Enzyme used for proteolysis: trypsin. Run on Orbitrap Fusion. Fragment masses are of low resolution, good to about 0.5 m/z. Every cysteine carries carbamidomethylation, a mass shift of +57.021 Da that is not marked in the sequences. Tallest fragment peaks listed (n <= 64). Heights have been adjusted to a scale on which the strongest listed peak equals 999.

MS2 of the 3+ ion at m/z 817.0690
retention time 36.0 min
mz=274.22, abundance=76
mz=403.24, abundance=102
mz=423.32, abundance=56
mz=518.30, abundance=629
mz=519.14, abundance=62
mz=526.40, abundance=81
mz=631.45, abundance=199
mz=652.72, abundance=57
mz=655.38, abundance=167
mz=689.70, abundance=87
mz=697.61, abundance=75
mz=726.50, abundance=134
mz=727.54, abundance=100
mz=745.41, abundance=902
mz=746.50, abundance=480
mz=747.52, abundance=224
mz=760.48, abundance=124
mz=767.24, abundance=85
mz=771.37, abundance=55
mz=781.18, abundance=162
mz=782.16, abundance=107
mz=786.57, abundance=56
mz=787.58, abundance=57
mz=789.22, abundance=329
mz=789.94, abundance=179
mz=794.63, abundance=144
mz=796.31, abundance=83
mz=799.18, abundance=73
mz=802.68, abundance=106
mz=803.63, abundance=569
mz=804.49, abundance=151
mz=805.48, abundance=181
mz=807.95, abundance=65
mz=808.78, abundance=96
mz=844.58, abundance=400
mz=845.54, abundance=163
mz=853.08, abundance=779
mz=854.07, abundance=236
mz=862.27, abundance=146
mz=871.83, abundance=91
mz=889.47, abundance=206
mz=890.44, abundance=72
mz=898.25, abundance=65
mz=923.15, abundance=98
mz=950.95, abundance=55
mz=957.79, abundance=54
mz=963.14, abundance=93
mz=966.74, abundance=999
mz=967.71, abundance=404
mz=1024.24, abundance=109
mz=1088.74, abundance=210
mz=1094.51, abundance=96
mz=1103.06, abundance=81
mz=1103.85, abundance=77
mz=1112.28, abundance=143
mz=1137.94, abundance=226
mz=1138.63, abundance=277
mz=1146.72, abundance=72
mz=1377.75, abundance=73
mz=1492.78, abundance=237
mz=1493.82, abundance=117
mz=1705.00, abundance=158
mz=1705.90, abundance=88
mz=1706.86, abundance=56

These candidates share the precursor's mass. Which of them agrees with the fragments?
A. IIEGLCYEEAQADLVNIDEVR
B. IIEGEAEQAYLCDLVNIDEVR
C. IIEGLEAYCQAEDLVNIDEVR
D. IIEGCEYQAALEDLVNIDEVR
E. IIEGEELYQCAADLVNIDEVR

Option C. Count the b and y ions that match: 12 for A, 13 for B, 18 for C, 11 for D and 12 for E.

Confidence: very strong, 99%
Marked peaks: 966.74 b17++; 745.41 y6; 853.08 b15++; 518.30 y4; 803.63 b14++; 746.50 y6 isotope; 844.58 y7; 1492.78 b13; 1137.94 b20++; 1088.74 b19++; 631.45 y5; 655.38 b6; 845.54 y7 isotope; 781.18 y13++; 1705.00 b15; 862.27 y14++; 794.63 b14-H2O++; 1112.28 y19++; 726.50 b7; 1493.82 b13 isotope; 1024.24 b18++; 403.24 y3; 1705.90 b15 isotope; 689.70 b12++; 526.40 b5; 1103.06 y19-H2O++; 274.22 y2; 1377.75 b12; 898.25 y15++; 519.14 y4 isotope